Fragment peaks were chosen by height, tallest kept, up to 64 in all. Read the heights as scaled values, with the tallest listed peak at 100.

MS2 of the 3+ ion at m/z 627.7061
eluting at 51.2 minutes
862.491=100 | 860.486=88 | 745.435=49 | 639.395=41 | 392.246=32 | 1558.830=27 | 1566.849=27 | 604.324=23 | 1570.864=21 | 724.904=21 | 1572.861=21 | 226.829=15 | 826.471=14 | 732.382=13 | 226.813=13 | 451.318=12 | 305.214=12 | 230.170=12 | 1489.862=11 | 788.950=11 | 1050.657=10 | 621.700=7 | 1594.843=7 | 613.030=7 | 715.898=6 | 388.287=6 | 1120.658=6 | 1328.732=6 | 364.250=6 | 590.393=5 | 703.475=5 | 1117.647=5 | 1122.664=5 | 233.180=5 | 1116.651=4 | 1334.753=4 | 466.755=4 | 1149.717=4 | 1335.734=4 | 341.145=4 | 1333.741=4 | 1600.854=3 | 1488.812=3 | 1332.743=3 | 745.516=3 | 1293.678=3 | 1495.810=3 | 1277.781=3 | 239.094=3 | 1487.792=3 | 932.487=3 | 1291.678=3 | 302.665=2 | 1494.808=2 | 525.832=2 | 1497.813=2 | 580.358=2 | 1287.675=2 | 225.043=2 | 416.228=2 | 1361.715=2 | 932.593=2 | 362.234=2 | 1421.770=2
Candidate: (+304.21)-SPDQVTQTLRK(+304.21)
ID confidence: very strong
Modified residues: a TMTpro tag on the N-terminus and a TMTpro tag on K11
Formula: C69[13C]14H143N19[15N]4O25
Theoretical neutral mass: 1880.0977 Da
Cleavages seen: 5 of 10
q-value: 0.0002
Observed mass: 1880.096 Da
Order not fixed by the main ion series: P2-D3, T6-R10
Explained peaks: 305.214 (intact tag) | 341.145 (PDQ internal) | 364.250 (a1) | 392.246 (b1) | 451.318 (y1) | 525.832 (y6^2) | 590.393 (y2-17) | 604.324 (b3) | 621.700 (p-18^3) | 639.395 (y8^2) | 703.475 (y3-17) | 715.898 (b10^2) | 732.382 (b4) | 745.435 (y10^2) | 1050.657 (y6) | 1149.717 (y7) | 1277.781 (y8) | 1489.862 (y10)

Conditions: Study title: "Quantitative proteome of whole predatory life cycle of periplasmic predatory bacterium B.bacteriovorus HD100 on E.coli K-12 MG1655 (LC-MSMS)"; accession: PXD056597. Derived from Bdellovibrio bacteriovorus HD100. The sample: strain: HD100 and K-12 MG1655; material: cell pellet; genotype: wild type; medium: Ca/HEPES buffer. Protease: trypsin. Tandem mass spectra were obtained on Orbitrap Fusion Lumos.